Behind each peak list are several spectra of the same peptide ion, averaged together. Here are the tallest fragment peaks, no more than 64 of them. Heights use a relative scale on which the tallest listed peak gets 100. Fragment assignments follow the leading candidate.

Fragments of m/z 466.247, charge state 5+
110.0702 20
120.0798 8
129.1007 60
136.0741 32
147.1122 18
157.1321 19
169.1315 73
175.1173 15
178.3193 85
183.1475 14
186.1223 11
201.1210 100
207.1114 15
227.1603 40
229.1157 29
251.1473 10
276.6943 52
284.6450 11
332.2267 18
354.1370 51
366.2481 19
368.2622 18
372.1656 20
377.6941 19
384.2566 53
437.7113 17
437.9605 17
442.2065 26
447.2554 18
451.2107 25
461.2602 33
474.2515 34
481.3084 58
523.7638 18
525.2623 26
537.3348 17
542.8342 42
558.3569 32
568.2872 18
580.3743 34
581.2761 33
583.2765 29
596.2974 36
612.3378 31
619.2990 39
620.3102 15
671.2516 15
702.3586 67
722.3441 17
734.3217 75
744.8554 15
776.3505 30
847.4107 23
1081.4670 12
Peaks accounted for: 734.32 -> y7, 129.10 -> y1-18, 481.31 -> b5, 384.26 -> b4, 619.30 -> y6, 580.37 -> b6, 136.07 -> Imm-Y, 776.35 -> y14^2+, 583.28 -> y16^3+, 847.41 -> y8, 110.07 -> Imm-H, 372.17 -> internal YAH, 366.25 -> b4-18, 157.13 -> a2, 447.26 -> y4, 568.29 -> internal PVYAH, 332.23 -> y3, 147.11 -> y1, 620.31 -> y6 isotope, 1081.47 -> y10
Leading candidate: ALKAPVPVYAHVSM[Oxidation]IN[Deamidated]GDDGKK (confidence 0.99)
Mods: oxidation on M14 and deamidation on N16
Calculated monoisotopic mass: 2326.1991 Da
Source protein: Glutamate--tRNA ligase (gltX, P04805)
Location: 216-237
Organism: Escherichia coli
Residues whose order the peaks leave open: A1-A4, P7-V8, Y9-V12, S13-M14, G17-D18, G20-K21

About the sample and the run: Organism(s): Escherichia coli. The peptide ions were fragmented by HCD.